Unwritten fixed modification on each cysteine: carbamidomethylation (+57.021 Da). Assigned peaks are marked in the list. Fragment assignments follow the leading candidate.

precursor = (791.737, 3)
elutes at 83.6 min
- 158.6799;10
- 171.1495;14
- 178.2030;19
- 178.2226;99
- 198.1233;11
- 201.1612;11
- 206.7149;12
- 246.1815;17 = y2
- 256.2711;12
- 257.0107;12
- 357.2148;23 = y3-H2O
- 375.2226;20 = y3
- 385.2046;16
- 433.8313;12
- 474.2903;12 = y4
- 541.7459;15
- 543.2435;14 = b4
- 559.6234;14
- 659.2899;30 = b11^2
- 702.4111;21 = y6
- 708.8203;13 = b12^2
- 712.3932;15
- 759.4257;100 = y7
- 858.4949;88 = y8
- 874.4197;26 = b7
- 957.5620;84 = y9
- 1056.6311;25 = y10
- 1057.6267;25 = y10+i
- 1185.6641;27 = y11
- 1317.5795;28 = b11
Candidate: NGEK(gg)MSINAEEVVVGDLVEVK (confidence 0.99)
Mods: a diglycine remnant of ubiquitin on K4
Chemical formula: C100H169N27O37S
Share of listed intensity explained: 67%
Bond coverage: 11 of 20
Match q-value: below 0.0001
Protein match: Sodium/potassium-transporting ATPase subunit alpha-1 (ATP1A1, P05023)
Residues: 174-194
Taxon: Homo sapiens
Neutral mass: 2372.189 Da

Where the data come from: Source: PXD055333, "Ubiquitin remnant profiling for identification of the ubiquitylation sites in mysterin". Species of origin: Homo sapiens. The sample: strain: HEK293T; material: cells; genotype: mysterin RING finger and RZ finger mutant (H4014N/H4509A) overexpression; extract: K-ε-GG ubiquitin remnant peptide enrichment. Proteins were subjected to digestion with trypsin. Recorded with HCD fragmentation (instrument: Orbitrap Fusion Lumos).